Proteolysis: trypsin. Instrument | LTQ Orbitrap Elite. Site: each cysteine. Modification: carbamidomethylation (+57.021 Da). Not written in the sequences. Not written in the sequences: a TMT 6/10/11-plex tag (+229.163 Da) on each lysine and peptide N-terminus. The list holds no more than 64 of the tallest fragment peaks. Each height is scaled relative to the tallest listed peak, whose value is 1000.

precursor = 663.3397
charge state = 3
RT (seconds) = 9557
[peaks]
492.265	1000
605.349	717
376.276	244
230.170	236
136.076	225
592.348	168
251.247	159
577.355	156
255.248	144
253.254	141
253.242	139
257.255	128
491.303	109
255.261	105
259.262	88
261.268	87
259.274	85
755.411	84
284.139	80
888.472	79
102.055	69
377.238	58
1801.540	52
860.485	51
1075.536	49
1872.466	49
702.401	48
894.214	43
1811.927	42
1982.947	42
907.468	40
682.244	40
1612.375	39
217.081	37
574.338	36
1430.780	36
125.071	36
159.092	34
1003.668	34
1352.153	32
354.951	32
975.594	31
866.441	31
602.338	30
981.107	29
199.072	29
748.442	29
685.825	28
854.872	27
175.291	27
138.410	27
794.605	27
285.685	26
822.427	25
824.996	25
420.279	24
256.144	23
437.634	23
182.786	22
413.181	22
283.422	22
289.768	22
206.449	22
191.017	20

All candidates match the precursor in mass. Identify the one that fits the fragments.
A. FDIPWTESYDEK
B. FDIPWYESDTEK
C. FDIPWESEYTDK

Result: C, FDIPWESEYTDK. Matches among the b and y ions: 6 for A, 6 for B and 8 for C.

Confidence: confident, 99%
Peak assignments:
ion	m/z
b2	492.265
b3	605.349
y1	376.276
tag ion	230.170
imm(Y)	136.076
y3	592.348
a3	577.355
y2	491.303
y4	755.411
internal-PW	284.139
imm(E)	102.055
b1	377.238
b4	702.401
internal-ES	217.081
y3-H2O	574.338
imm(W)	159.092
y5-H2O	866.441
internal-ES-H2O	199.072
internal-PW-CO	256.144
internal-PWE	413.181